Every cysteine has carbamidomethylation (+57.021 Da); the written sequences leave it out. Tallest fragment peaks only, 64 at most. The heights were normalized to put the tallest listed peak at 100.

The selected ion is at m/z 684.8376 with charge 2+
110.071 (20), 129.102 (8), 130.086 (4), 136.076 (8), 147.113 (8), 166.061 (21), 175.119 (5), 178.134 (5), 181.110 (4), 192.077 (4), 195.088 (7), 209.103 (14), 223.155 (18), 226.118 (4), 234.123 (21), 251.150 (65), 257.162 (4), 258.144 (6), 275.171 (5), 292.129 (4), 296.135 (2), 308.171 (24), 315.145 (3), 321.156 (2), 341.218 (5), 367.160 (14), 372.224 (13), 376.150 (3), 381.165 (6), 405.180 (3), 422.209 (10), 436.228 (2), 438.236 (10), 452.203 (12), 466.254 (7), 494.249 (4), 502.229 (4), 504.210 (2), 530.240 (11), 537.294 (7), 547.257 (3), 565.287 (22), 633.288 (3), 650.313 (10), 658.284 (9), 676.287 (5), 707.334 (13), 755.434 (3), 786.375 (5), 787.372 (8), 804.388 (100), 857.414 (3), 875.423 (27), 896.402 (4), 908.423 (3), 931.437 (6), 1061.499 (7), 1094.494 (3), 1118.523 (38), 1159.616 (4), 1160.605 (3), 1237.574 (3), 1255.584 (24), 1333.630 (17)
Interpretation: LHGWAPGPDYQK - 0.99
PTMs: none
Molecular formula: C64H89N17O17
Monoisotopic mass: 1367.6622 Da
Precursor mass error: -1.2 ppm
Share of listed intensity explained: 75%
Precursor neutral mass: 1367.661 Da
Interpreted peaks:
m/z 110.071: immonium H
m/z 129.102: y1-H2O
m/z 130.086: y1-NH3
m/z 136.076: immonium Y
m/z 147.113: y1
m/z 195.088: internal HG
m/z 223.155: a2
m/z 226.118: internal APG
m/z 251.150: b2
m/z 257.162: y2-H2O
m/z 258.144: y2-NH3
m/z 275.171: y2
m/z 292.129: internal YQ
m/z 308.171: b3
m/z 315.145: internal GWA
m/z 367.160: internal PGPD
m/z 376.150: internal PDY
m/z 381.165: internal HGW
m/z 438.236: y3
m/z 452.203: internal HGWA
m/z 466.254: a4
m/z 494.249: b4
m/z 504.210: internal PDYQ
m/z 537.294: a5
m/z 565.287: b5
m/z 633.288: y5-NH3
m/z 650.313: y5
m/z 658.284: internal PGPDYQ
m/z 707.334: y6
m/z 786.375: y7-H2O
m/z 804.388: y7
m/z 857.414: y8-H2O
m/z 875.423: y8
m/z 931.437: b9
m/z 1061.499: y9
m/z 1094.494: b10
m/z 1118.523: y10
m/z 1237.574: y11-H2O
m/z 1255.584: y11

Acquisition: Digest: trypsin. Analysis was carried out on Orbitrap Fusion Lumos.